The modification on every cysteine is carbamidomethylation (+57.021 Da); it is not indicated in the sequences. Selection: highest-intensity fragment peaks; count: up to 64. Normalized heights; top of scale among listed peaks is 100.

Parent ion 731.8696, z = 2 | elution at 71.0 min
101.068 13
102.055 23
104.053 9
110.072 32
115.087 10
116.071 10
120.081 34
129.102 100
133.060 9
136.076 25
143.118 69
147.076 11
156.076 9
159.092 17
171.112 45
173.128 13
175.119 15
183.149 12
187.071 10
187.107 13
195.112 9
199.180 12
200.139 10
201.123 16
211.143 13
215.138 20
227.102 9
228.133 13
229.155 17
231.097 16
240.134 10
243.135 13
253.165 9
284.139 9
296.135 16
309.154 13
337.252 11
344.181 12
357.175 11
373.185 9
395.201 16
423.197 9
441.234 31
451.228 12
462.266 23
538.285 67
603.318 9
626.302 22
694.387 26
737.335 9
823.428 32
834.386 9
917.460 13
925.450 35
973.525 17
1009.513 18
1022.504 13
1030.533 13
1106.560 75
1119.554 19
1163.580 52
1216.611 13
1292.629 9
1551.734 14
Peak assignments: 102.055 (Imm-E) | 143.118 (a2) | 159.092 (Imm-W) | 171.112 (b2) | 183.149 (int PL-28) | 187.071 (int EG) | 195.112 (int PP) | 211.143 (int PL) | 215.138 (int LE-28) | 243.135 (int LE) | 284.139 (int PW) | 344.181 (y3) | 357.175 (b4) | 441.234 (y4) | 538.285 (y5) | 694.387 (y6) | 823.428 (y7) | 925.450 (b8) | 1009.513 (y8) | 1022.504 (b9) | 1106.560 (y9) | 1119.554 (b10) | 1163.580 (y10) | 1216.611 (b11) | 1292.629 (y11)
Leading candidate: GLEGPWERPPPLD, very strong
Modified residues: none; Share of listed intensity explained: 51%; Cleavages seen: 10 of 12; From protein: Protein phosphatase 1 regulatory subunit 1B (Ppp1r1b, Q60829); Organism: Mus musculus

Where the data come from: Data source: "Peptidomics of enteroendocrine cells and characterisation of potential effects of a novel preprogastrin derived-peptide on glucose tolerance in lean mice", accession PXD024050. Species: Mus musculus. No protease was used to prepare these peptides. Acquisition instrument: Q Exactive.